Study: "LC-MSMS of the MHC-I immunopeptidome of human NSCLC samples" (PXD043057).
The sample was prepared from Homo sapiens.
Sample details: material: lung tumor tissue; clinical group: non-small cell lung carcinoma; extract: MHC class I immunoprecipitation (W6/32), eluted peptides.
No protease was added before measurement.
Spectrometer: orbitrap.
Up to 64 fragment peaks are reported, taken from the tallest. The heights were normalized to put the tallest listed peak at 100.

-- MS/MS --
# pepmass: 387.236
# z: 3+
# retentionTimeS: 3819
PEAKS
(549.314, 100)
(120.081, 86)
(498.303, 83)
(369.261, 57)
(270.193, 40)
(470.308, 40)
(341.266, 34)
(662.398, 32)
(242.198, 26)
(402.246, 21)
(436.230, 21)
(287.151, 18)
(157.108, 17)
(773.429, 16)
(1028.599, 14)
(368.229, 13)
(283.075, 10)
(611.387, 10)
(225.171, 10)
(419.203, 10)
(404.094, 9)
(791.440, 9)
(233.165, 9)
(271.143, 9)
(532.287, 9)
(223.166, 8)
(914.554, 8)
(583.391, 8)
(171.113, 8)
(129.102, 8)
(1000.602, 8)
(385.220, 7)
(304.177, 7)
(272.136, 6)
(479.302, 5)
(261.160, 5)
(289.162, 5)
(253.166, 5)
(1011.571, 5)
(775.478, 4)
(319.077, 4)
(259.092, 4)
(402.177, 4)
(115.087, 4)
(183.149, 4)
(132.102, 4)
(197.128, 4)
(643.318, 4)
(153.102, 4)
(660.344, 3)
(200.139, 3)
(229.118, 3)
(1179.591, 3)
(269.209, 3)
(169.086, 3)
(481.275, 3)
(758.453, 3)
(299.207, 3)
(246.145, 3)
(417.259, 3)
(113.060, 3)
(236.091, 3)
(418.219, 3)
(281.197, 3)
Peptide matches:
  RIVELFRNL (0.99)
Share of listed intensity explained: 75%
Cleavages seen: 7 of 8
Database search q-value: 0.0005
From protein: Signal transducer and activator of transcription 3 (STAT3, P40763)
Protein positions: 308-316
Measured neutral mass: 1158.686 Da
Order taken from the database: R1-I2
Identified fragments:
* 132.102 = y1
* 246.145 = y2
* 402.246 = y3
* 549.314 = y4
* 662.398 = y5
* 791.440 = y6
* 270.193 = b2
* 369.261 = b3
* 498.303 = b4
* 611.387 = b5
* 758.453 = b6
* 914.554 = b7
* 1028.599 = b8
* 229.118 = y2-NH3
* 385.220 = y3-NH3
* 532.287 = y4-NH3
* 773.429 = y6-H2O
* 253.166 = b2-NH3
* 481.275 = b4-NH3
* 1011.571 = b8-NH3
* 242.198 = a2
* 341.266 = a3
* 470.308 = a4
* 583.391 = a5
* 1000.602 = a8
* 233.165 = LF-CO internal
* 261.160 = LF internal
* 304.177 = FR internal
* 417.259 = LFR internal
* 418.219 = FRN internal
* 120.081 = immonium F